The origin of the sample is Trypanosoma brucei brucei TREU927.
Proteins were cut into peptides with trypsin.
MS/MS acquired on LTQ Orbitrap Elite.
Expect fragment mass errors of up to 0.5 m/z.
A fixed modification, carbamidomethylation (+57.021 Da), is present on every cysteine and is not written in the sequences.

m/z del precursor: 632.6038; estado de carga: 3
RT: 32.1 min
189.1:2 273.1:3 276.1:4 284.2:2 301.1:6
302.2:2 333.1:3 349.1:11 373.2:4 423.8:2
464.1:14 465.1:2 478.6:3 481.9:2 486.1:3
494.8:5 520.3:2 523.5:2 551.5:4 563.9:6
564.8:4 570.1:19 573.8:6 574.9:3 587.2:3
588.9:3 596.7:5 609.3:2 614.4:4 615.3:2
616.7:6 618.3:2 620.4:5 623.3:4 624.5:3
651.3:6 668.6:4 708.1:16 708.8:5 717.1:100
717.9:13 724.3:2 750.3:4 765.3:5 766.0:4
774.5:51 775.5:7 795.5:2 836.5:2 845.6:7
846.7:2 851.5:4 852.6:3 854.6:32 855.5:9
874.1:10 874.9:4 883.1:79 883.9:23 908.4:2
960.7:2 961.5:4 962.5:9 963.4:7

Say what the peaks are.
349.1: b3, 464.1: b4, 465.1: b4 13C, 494.8: y8++, 520.3: y4, 551.5: y9++, 570.1: y14+++, 573.8: b10++, 623.3: b11++, 651.3: y5, 668.6: y11++, 708.1: y12-H2O++, 717.1: y12++, 750.3: y6, 774.5: y13++, 851.5: y7, 852.6: y7 13C, 854.6: y14++, 874.1: y15-H2O++, 883.1: y15++, 908.4: b8

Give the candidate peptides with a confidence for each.
MGCDPYALHTVMNACR
P(correct): 99%

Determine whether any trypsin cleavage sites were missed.
Count: 0.

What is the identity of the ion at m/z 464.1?
The ion at m/z 464.1 is b4, corresponding to the first 4 residues (MGCD), charge 1+.

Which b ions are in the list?
b3, b4, b8, b10 and b11.